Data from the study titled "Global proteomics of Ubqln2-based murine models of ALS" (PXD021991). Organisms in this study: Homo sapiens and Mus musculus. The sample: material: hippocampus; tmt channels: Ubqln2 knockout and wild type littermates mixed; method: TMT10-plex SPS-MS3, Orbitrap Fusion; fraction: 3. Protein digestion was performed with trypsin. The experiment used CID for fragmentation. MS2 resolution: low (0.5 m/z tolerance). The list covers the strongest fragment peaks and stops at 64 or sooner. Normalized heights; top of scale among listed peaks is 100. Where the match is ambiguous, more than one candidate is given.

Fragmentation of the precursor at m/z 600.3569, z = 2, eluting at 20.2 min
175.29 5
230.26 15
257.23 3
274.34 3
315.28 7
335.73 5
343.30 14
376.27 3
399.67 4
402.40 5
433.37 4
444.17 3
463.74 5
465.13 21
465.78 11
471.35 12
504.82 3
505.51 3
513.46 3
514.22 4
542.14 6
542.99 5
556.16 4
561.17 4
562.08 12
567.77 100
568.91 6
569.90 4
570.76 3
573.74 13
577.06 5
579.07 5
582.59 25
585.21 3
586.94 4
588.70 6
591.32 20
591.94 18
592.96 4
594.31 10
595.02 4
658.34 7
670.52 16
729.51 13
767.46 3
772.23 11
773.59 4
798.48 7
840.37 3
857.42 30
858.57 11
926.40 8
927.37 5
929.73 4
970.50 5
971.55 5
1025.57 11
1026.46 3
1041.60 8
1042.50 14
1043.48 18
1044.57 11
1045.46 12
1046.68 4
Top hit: (+229.16)-IQAQQQVR (confident, 99%)
Calculated mass: 1198.6985 Da
Mass error: +0.6 ppm
Share of listed intensity explained: 30%
Backbone bonds with an ion: 7 of 7
From protein: SRC kinase signaling inhibitor 1 (Srcin1, A0A571BDG6)
Location: 1176-1183
Neutral mass: 1198.699 Da
Order not fixed by the main ion series: none
Fragment ions:
y1 175.29
y2-NH3 257.23
y2 274.34
a1 315.28
b1 343.30
y3 402.40
b2 471.35
parent-H2O++ 591.32
y5 658.34
b4 670.52
y6 729.51
b5 798.48
y7-NH3 840.37
y7 857.42
y7 iso1 858.57
b6 926.40
b6 iso1 927.37
b7 1025.57
b7 iso1 1026.46